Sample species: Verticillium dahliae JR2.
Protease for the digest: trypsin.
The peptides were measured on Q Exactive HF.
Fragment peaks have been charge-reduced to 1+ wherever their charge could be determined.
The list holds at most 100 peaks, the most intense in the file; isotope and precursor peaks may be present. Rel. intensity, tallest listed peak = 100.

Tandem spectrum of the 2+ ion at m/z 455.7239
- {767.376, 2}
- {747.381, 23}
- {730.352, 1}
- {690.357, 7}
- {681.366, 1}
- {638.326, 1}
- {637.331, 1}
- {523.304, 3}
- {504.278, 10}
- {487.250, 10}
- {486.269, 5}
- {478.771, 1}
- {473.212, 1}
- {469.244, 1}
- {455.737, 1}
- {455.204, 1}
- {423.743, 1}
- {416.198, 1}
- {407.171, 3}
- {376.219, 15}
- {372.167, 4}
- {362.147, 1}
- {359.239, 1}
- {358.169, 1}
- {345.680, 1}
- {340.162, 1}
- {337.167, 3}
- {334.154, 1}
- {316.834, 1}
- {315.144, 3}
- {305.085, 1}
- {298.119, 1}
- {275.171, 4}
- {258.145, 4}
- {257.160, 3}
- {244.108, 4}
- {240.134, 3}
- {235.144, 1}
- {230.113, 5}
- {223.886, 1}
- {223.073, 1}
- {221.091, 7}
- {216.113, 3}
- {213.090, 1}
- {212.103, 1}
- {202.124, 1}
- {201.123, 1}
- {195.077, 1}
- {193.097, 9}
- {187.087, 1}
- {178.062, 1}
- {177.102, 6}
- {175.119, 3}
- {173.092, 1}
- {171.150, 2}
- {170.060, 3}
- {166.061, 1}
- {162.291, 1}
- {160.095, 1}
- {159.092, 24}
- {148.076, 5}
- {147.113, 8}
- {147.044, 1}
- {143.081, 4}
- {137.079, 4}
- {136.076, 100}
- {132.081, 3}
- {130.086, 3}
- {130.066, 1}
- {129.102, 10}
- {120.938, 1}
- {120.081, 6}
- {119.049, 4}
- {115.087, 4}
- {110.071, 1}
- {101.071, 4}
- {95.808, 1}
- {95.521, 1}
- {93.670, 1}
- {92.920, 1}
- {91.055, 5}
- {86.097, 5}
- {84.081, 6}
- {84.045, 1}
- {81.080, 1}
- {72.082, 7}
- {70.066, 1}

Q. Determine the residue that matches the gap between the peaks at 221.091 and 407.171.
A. It works out to 186.080, which fits tryptophan (W) (residue mass 186.079).

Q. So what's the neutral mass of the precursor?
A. 909.433 Da, calculated as (m/z − 1.00728) × 2.

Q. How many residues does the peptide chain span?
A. 7 residues in total.

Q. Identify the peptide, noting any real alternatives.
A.
1. YGWQTQK	0.99

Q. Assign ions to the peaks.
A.
y1+: 147.113
y2+: 275.171
y3+: 376.219
y4+: 504.278
y5+: 690.357
y5++: 345.680
y6+: 747.381
b2+: 221.091
b3+: 407.171
y1-H2O+: 129.102
y1-NH3+: 130.086
y2-H2O+: 257.160
y2-NH3+: 258.145
y4-H2O+: 486.269
y4-NH3+: 487.250
y5-NH3++: 337.167
y6-NH3+: 730.352
a2+: 193.097
internal QT-H2O: 212.103
internal GW-CO: 216.113
internal QT: 230.113
internal GW: 244.108
internal WQ: 315.144
internal QTQ-H2O: 340.162
internal QTQ: 358.169
internal GWQ: 372.167
internal GWQT: 473.212
immonium Q-NH3: 84.045
immonium K-NH3: 84.081
immonium Q: 101.071
immonium Y: 136.076
immonium W: 159.092
immonium Y iso1: 137.079
immonium W iso1: 160.095